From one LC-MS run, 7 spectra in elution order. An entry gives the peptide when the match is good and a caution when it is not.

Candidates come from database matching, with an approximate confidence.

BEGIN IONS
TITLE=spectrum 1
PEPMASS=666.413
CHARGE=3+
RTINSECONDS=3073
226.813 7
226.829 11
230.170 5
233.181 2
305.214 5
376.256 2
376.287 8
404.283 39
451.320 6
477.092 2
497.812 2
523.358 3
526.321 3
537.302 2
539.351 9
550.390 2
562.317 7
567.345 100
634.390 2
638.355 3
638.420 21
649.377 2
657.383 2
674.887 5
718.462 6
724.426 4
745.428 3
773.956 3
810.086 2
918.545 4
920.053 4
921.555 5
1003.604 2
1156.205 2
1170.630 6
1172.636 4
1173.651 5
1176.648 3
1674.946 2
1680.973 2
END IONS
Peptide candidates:
* [TMTpro]-AAN[Deamidated]K[TMTpro]GPAEVVK[TMTpro] | likely, 75%
Neutral mass: 1996.217 Da
Matched peaks: 562.32 -> b3, 718.46 -> y8++, 451.32 -> y1, 305.21 -> cleaved tag, 674.89 -> b8++, 724.43 -> b9++, 526.32 -> b5++, 773.96 -> b10++, 376.26 -> b1, 497.81 -> b4++, 550.39 -> y2, 1003.60 -> y7

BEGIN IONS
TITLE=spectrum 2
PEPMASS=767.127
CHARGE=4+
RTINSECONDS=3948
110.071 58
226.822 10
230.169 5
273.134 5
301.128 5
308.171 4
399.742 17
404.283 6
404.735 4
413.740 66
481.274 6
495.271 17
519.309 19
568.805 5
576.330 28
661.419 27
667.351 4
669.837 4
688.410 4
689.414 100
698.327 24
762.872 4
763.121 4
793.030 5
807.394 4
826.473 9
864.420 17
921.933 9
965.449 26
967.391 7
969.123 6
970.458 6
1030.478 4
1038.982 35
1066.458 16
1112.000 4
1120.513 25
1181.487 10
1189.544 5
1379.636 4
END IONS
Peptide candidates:
* [TMTpro]-VDGLHYFSDNK[TMTpro]DVD[Dehydrated]GDQTYMR | toss-up, 45%
* [TMTpro]-VDGLHYFSDNK[TMTpro]DVDGD[Dehydrated]QTYMR | toss-up, 45%
Positional isomers that this scan does not fully resolve.
Neutral mass: 3064.479 Da
Matched peaks, taking the likeliest candidate: 689.41 -> b4, 413.74 -> b5++, 110.07 -> imm. H, 1038.98 -> y15++, 576.33 -> b3, 661.42 -> a4, 965.45 -> y14++, 1120.51 -> y16++, 698.33 -> y5, 519.31 -> b2, 495.27 -> b6++, 864.42 -> y12++, 1066.46 -> y9, 1181.49 -> y10, 826.47 -> b5, 921.93 -> y13++, 967.39 -> y8, 404.28 -> b1, 273.13 -> HY-CO internal, 793.03 -> y17+++, 568.81 -> b7++, 301.13 -> HY internal, 669.84 -> b9++, 667.35 -> b12+++, 762.87 -> prec-NH3++++, 1030.48 -> y15-NH3++, 308.17 -> GLH internal, 1112.00 -> y16-NH3++, 807.39 -> y11++, 763.12 -> prec-NH3++++ M+1, 404.74 -> b5-H2O++

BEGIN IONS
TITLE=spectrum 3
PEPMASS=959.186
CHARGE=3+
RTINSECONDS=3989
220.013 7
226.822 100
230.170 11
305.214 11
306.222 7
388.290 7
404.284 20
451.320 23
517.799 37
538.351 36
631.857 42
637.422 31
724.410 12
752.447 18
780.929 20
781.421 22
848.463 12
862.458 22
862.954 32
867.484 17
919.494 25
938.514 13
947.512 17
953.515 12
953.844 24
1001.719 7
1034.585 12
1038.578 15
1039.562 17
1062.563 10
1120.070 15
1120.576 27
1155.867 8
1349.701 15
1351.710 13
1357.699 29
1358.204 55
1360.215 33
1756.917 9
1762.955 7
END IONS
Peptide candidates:
* [TMTpro]-VVYRPDIN[Deamidated]QGNYLTANDVSK[TMTpro] | likely, 75%
* [TMTpro]-VVYRPDINQGNYLTAN[Deamidated]DVSK[TMTpro] | long shot, 20%
Positional isomers that this scan does not fully resolve.
Neutral mass: 2874.536 Da
Matched peaks, taking the likeliest candidate: 631.86 -> b8++, 517.80 -> b6++, 538.35 -> y2, 862.95 -> b12++, 637.42 -> y3, 1120.58 -> b17++ M+1, 919.49 -> b13++, 953.84 -> prec-NH3+++ M+1, 451.32 -> y1, 781.42 -> b11++, 404.28 -> b1, 752.45 -> y4, 1120.07 -> b17++, 1038.58 -> y7, 953.52 -> prec-NH3+++, 1034.59 -> b6, 305.21 -> cleaved tag, 1062.56 -> b16++

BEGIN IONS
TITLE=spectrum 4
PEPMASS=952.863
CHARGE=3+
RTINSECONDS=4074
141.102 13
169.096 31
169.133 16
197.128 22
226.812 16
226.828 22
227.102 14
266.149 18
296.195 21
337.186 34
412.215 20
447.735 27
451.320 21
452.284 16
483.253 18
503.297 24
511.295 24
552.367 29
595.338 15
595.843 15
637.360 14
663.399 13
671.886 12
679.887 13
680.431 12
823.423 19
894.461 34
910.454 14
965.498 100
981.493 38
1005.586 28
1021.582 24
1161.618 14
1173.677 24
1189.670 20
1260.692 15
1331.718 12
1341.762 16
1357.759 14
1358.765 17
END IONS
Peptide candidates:
* [TMTpro]-FGQGEAAPVVAPAP[Oxidation]APAPEVQTK[TMTpro] | long shot, 20%
* [TMTpro]-FGQGEAAPVVAP[Oxidation]APAPAPEVQTK[TMTpro] | long shot, 20%
* [TMTpro]-FGQGEAAPVVAPAPAP[Oxidation]APEVQTK[TMTpro] | long shot, 15%
* [TMTpro]-FGQGEAAPVVAPAPAPAP[Oxidation]EVQTK[TMTpro] | long shot, 15%
Positional isomers that this scan does not fully resolve.
Neutral mass: 2855.567 Da
Matched peaks, taking the likeliest candidate: 965.50 -> b7, 894.46 -> b6, 337.19 -> APAP internal, 169.10 -> AP internal, 552.37 -> y2, 1005.59 -> y6, 503.30 -> y6++, 1173.68 -> y8, 197.13 -> PV internal, 296.20 -> PVV internal, 451.32 -> y1, 823.42 -> b5, 266.15 -> PAP internal, 1358.77 -> y10 M+1, 452.28 -> b1, 169.13 -> PV-CO internal, 1260.69 -> b10, 1161.62 -> b9, 637.36 -> b3, 1357.76 -> y10, 227.10 -> PE internal, 141.10 -> AP-CO internal, 663.40 -> y3-NH3, 1331.72 -> b11

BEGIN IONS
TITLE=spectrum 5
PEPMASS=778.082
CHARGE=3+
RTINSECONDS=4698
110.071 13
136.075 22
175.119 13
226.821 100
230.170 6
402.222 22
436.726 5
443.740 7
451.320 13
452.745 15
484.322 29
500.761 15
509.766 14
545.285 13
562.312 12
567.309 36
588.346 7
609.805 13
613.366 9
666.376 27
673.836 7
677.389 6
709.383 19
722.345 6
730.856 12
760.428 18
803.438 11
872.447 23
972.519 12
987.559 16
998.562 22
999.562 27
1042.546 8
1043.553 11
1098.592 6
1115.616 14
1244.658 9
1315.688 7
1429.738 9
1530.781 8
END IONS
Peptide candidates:
* [TMTpro]-EQFYVAYQPVVDTQALR selected as M+1 | very likely, 90%
PTMs: a TMTpro tag on the N-terminus
Backbone bonds with an ion: 7 of 16
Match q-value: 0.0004
Neutral mass: 2331.224 Da (M+1 peak)
Matched peaks: 999.56 -> y9 M+1, 872.45 -> b4, 136.08 -> imm. Y, 998.56 -> y9, 709.38 -> b3, 175.12 -> y1, 545.29 -> b2-NH3, 562.31 -> b2, 1043.55 -> b6 M+1, 1042.55 -> b6, 588.35 -> y5

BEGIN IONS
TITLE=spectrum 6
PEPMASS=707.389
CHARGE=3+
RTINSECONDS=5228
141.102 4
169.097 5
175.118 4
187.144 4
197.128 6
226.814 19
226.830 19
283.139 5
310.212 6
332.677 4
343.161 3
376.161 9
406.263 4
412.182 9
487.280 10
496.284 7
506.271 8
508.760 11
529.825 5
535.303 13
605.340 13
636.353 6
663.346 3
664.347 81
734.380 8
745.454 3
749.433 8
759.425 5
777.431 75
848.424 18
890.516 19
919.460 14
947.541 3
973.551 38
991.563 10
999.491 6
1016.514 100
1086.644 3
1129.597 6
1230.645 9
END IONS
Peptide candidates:
* [TMTpro]-TEELLTLPANEVLW[Dioxidation]R | very likely, 90%
PTMs: a TMTpro tag on the N-terminus and dioxidation on W14
Backbone bonds with an ion: 13 of 14
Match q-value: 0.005
Neutral mass: 2119.145 Da
Matched peaks: 1016.51 -> y8, 664.35 -> b3, 777.43 -> b4, 973.55 -> b6-H2O, 890.52 -> b5, 848.42 -> y6, 919.46 -> y7, 605.34 -> y4, 535.30 -> b2, 508.76 -> y8++, 991.56 -> b6, 412.18 -> PANE internal, 376.16 -> y2-NH3, 1230.65 -> y10, 506.27 -> y3, 734.38 -> y5, 749.43 -> a4, 999.49 -> y8-NH3, 1129.60 -> y9, 636.35 -> a3, 759.43 -> b4-H2O, 169.10 -> PA internal, 283.14 -> PAN internal, 406.26 -> b1, 141.10 -> PA-CO internal, 175.12 -> y1, 343.16 -> NEV internal, 1086.64 -> b7-H2O

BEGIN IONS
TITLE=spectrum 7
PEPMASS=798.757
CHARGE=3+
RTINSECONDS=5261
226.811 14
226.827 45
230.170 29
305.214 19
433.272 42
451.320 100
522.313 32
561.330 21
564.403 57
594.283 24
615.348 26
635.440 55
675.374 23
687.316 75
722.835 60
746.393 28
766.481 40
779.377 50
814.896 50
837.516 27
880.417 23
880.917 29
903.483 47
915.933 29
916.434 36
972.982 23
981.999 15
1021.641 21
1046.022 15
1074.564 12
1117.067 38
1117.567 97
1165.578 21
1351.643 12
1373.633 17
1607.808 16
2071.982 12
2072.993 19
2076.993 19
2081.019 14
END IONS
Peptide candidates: no peptide assigned
Neutral mass: 2393.249 Da

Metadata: The proteins were cleaved with trypsin. What were the spectra measured on? Orbitrap Fusion Lumos.